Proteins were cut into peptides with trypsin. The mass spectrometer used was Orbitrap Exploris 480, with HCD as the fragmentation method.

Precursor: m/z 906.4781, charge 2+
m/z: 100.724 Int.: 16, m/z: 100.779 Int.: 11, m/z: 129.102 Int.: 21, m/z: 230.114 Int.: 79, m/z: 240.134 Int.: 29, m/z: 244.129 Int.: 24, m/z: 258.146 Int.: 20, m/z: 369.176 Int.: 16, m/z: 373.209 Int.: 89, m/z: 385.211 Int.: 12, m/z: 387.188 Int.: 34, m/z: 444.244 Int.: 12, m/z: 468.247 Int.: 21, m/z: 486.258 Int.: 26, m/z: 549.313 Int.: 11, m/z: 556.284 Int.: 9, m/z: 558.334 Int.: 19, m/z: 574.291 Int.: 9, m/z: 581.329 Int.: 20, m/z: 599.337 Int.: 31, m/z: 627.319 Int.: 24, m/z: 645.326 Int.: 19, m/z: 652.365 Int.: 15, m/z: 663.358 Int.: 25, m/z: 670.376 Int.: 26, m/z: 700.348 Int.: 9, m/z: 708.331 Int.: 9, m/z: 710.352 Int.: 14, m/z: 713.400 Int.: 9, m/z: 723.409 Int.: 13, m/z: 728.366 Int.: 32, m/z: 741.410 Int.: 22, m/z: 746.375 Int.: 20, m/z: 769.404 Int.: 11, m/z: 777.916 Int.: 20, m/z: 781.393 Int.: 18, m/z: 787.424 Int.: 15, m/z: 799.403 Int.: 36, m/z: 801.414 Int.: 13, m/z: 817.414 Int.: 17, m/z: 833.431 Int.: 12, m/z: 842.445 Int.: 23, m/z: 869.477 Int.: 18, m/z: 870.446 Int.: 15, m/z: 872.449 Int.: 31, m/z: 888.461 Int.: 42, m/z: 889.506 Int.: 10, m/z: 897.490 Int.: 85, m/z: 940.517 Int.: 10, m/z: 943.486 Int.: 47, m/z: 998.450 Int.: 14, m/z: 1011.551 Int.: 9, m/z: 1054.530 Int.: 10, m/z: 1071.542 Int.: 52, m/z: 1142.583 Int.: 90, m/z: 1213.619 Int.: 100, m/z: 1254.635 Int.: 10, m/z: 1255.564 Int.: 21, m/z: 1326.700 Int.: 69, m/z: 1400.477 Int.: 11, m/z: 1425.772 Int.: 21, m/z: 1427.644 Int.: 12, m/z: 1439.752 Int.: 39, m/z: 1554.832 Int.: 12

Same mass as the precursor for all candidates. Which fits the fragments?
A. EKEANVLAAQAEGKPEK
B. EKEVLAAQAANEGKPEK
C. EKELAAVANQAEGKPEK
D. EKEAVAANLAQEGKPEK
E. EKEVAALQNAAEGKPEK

Select B (EKEVLAAQAANEGKPEK). Counting the matched b and y ions gives 11 for A, 25 for B, 13 for C, 11 for D and 17 for E.

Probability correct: 0.99
Identified fragments:
* 129.102 = y1-H2O+
* 240.134 = b2-H2O+
* 258.146 = b2+
* 369.176 = b3-H2O+
* 373.209 = y3+
* 387.188 = b3+
* 468.247 = b4-H2O+
* 486.258 = b4+
* 558.334 = y5+
* 581.329 = b5-H2O+
* 599.337 = b5+
* 652.365 = b6-H2O+
* 670.376 = b6+
* 713.400 = y14++
* 723.409 = b7-H2O+
* 741.410 = b7+
* 769.404 = y15-NH3++
* 777.916 = y15++
* 801.414 = y7+
* 833.431 = b16++
* 869.477 = b8+
* 872.449 = y8+
* 897.490 = prec-H2O++
* 940.517 = b9+
* 943.486 = y9+
* 1011.551 = b10+
* 1054.530 = y10-NH3+
* 1071.542 = y10+
* 1142.583 = y11+
* 1213.619 = y12+
* 1254.635 = b12+
* 1326.700 = y13+
* 1425.772 = y14+
* 1439.752 = b14+
* 1554.832 = y15+